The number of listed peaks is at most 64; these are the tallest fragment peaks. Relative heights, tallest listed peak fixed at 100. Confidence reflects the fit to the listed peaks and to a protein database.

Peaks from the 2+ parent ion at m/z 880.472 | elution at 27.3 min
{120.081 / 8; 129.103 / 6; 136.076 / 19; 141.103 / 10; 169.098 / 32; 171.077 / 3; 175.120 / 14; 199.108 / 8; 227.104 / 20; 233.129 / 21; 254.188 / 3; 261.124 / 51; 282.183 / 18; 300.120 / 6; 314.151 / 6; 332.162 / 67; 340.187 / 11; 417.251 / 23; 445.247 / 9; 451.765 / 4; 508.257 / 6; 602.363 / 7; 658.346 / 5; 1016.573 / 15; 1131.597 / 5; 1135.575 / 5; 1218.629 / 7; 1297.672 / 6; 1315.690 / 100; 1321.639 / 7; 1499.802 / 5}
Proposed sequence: YPAIPSDATLEVQSLR - 99%
Modified residues: none | Chemical formula: C78H126N20O26 | Explained intensity: 84% | Bond coverage: 8 of 15 | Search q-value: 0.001 | From protein: Aggrecan core protein (ACAN, P16112) | Protein positions: 109-124 | Protein's organism: Homo sapiens | Observed mass: 1758.929 Da | Stretches of unproven order: Y1-P2, A8-E11, V12-L15
Peaks accounted for:
{120.081 / 8 "?"; 129.103 / 6 "?"; 136.076 / 19 "imm Y"; 141.103 / 10 "PA-28 internal"; 169.098 / 32 "PA internal"; 171.077 / 3 "?"; 175.120 / 14 "y1"; 199.108 / 8 "?"; 227.104 / 20 "?"; 233.129 / 21 "a2"; 254.188 / 3 "?"; 261.124 / 51 "b2"; 282.183 / 18 "PAI internal"; 300.120 / 6 "PSD internal"; 314.151 / 6 "b3-18"; 332.162 / 67 "b3"; 340.187 / 11 "?"; 417.251 / 23 "a4"; 445.247 / 9 "b4"; 451.765 / 4 "?"; 508.257 / 6 "?"; 602.363 / 7 "y5"; 658.346 / 5 "y12^2"; 1016.573 / 15 "y9"; 1131.597 / 5 "y10"; 1135.575 / 5 "?"; 1218.629 / 7 "y11"; 1297.672 / 6 "y12-18"; 1315.690 / 100 "y12"; 1321.639 / 7 "?"; 1499.802 / 5 "y14"}

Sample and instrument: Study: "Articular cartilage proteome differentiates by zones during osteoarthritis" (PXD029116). The biological source of the sample is Homo sapiens. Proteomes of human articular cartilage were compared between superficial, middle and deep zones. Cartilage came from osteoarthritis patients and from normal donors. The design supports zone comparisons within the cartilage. Recorded for this sample: material: articular cartilage; extract: deep zone. Proteins were subjected to digestion with trypsin. The instrument in this experiment was Q Exactive.